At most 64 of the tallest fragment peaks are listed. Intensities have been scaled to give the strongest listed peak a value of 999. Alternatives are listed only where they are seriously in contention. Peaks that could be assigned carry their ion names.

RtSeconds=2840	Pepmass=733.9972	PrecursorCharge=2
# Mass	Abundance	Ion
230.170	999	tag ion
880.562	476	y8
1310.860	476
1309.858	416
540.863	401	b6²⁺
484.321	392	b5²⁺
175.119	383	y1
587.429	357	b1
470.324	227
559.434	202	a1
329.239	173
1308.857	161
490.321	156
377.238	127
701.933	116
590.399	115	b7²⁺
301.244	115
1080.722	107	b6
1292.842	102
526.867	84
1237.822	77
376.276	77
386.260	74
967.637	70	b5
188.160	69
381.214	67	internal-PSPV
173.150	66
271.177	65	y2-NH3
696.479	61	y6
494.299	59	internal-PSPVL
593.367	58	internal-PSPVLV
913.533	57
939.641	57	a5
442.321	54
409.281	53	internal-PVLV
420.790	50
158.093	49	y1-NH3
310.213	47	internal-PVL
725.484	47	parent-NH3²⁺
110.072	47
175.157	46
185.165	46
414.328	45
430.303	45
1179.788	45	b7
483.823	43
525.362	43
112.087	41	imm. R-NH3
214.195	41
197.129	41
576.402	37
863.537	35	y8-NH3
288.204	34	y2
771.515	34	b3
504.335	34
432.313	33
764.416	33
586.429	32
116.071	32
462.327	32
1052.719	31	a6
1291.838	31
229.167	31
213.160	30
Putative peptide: (+229.16)-K(+229.16)PSPVLVLR
Confidence: confident, 99%
Modifications: a TMT 6/10/11-plex tag on the N-terminus and a TMT 6/10/11-plex tag on K1
Calculated monoisotopic mass: 1465.9750 Da
Precursor error: +3.3 ppm
Backbone bonds with an ion: 6 of 8
Protein: Titin (Ttn, A2ASS6)
Location: 5754-5762
Protein's organism: Mus musculus
Order not shown by the fragments: P2-S3, P4-V5

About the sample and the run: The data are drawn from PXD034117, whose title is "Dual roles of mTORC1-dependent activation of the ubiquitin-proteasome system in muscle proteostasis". Source organism: Mus musculus. Sample details: material: skeletal muscle. Protease used: trypsin. Instrument | Q Exactive HF.